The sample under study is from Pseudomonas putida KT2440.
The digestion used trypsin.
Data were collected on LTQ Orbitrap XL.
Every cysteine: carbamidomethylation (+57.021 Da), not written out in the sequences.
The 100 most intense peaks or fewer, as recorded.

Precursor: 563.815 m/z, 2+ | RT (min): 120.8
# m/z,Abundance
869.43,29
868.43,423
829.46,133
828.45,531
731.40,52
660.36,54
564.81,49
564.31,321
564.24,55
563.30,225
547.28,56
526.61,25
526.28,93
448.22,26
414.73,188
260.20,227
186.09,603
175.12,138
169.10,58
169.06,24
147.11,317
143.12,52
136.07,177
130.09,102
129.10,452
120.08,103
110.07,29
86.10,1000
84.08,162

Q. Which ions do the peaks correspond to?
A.
175.12 → y1 +R
448.22 → y4 +TGD
547.28 → y5 +V
660.36 → y6 +L
731.40 → y7 +A
828.45 → y8 +P
414.73 → y8(2+)
186.09 → b2 +AN
169.06 → b2-NH3
169.10 → PA internal
86.10 → imm(L/I)
829.46 → y8+i

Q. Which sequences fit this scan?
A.
1. ANLPALVTGDR	near certain